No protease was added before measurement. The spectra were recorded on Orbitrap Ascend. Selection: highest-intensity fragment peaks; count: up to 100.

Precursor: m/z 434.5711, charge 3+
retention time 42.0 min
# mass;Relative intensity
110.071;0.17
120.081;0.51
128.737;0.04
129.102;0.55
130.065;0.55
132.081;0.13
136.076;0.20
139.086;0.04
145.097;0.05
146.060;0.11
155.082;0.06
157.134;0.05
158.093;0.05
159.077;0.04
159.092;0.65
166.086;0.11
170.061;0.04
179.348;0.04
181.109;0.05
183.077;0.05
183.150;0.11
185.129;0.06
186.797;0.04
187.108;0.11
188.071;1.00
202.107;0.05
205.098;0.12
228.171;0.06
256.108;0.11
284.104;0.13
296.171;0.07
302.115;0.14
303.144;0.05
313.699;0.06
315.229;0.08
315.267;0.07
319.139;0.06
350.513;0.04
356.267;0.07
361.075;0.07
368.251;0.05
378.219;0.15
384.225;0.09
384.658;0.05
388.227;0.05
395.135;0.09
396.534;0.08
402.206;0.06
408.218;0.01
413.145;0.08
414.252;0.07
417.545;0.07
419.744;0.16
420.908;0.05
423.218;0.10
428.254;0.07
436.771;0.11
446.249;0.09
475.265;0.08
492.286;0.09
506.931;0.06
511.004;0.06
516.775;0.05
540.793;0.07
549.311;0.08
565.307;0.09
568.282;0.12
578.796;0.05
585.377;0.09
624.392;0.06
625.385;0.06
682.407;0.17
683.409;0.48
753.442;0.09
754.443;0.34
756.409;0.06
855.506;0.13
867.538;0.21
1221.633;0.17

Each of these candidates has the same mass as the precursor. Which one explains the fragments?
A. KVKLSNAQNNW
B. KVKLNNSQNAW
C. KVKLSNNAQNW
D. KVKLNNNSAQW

Choose C, KVKLSNNAQNW. Matches among the b and y ions: 6 for A, 4 for B, 8 for C and 4 for D.

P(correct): 0.99
Matched peaks:
159.092 imm(W)
205.098 y1
228.171 b2
302.115 y2-NH3
319.139 y2
356.267 b3
384.225 b7-NH3++
419.744 b8-NH3++
428.254 b8++
492.286 b9++
540.793 b10-NH3++
549.311 b10++
578.796 y10-NH3++
855.506 b8